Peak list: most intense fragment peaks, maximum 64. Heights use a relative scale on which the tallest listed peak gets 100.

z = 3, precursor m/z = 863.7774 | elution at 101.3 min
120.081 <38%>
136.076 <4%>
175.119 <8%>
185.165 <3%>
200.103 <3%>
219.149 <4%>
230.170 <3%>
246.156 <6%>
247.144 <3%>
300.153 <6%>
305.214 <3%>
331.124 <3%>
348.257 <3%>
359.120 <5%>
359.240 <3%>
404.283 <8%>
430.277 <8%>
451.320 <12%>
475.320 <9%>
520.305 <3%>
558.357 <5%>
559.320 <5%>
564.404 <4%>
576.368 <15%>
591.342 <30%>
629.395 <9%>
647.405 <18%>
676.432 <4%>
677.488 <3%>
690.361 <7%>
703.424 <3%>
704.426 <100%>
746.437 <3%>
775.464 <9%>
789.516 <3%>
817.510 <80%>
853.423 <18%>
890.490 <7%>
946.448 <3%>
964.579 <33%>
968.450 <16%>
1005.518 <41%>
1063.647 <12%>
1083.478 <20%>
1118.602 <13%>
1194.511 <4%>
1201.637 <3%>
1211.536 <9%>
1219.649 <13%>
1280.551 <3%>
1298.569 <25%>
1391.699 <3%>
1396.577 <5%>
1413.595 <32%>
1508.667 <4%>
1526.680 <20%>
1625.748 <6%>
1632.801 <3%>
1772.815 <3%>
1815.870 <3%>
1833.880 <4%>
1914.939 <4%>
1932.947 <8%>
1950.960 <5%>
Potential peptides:
1. (tmtpro)-GTGALIFVIDSQDDYMEALAR	0.99
Formula: C108[13C]7H182N26[15N]2O37S; Mass error: -0.5 ppm; Matched intensity: 70%; Precursor neutral mass: 2588.310 Da; Residues whose order the peaks leave open: G1-G3
Annotated peaks: 120.08 is immonium F; 136.08 is immonium Y; 175.12 is y1; 219.15 is internal-FV-CO; 246.16 is y2; 247.14 is internal-FV; 305.21 is tag ion; 331.12 is internal-DSQ; 359.12 is internal-QDD; 359.24 is y3; 430.28 is y4; 520.31 is b3; 559.32 is y5; 591.34 is b4; 676.43 is a5; 690.36 is y6; 704.43 is b5; 789.52 is a6; 817.51 is b6; 853.42 is y7; 964.58 is b7; 968.45 is y8; 1063.65 is b8; 1083.48 is y9; 1194.51 is y10-NH3; 1211.54 is y10; 1280.55 is y11-H2O; 1298.57 is y11; 1396.58 is y12-NH3; 1413.60 is y12; 1508.67 is y13-H2O; 1526.68 is y13; 1625.75 is y14; 1772.82 is y15

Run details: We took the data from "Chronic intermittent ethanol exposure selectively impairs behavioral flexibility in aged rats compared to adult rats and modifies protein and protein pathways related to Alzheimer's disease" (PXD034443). The sample originates from Rattus norvegicus. Experimental condition: material: hippocampus; time: aged (70 weeks old at start); tmt mix: ethanol gavage and water gavage rats; fraction: 2. Protease used: trypsin. Instrument used: Q Exactive HF.